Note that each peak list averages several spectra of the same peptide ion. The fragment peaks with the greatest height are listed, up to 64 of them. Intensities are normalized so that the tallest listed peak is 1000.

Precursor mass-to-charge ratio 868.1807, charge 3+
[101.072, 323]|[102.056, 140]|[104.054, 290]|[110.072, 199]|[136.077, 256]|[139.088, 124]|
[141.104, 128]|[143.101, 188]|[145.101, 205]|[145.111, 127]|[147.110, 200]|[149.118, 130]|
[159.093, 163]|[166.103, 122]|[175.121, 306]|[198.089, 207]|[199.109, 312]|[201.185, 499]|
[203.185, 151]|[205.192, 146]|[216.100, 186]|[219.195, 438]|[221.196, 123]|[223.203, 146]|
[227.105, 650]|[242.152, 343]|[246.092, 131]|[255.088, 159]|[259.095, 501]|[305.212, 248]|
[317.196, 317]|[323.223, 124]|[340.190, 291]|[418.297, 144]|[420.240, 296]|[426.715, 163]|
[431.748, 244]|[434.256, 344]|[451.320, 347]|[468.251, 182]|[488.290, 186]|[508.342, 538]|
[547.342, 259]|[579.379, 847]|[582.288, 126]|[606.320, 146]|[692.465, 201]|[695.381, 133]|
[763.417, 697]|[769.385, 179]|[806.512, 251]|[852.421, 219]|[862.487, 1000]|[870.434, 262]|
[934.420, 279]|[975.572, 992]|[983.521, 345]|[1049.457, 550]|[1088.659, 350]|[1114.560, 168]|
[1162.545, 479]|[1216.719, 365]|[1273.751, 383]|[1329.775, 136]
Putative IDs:
1) (itraq8)-EISEVLLQLPELQNIAGK(itraq8) (0.99)
Modifications: an iTRAQ 8-plex tag on the N-terminus and an iTRAQ 8-plex tag on K18 | Calculated monoisotopic mass: 2601.5203 Da | Share of listed intensity explained: 45% | Bond coverage: 13 of 17 | From protein: Uroporphyrinogen-III synthase (hemD, P09126) | Location: 110-127
Fragment annotation:
101.072,imm(Q)
102.056,imm(E)
242.152,internal IAG
305.212,intact tag
340.190,internal LPE
434.256,b1
451.320,y1
468.251,internal QLPE
508.342,y2
547.342,b2
579.379,y3
582.288,internal PELQN
692.465,y4
695.381,internal PELQNI
763.417,b4
806.512,y5
862.487,b5
975.572,b6
1088.659,b7
1216.719,b8
1273.751,y9

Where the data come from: The specimen is from Escherichia coli. Note that fragmentation was by HCD.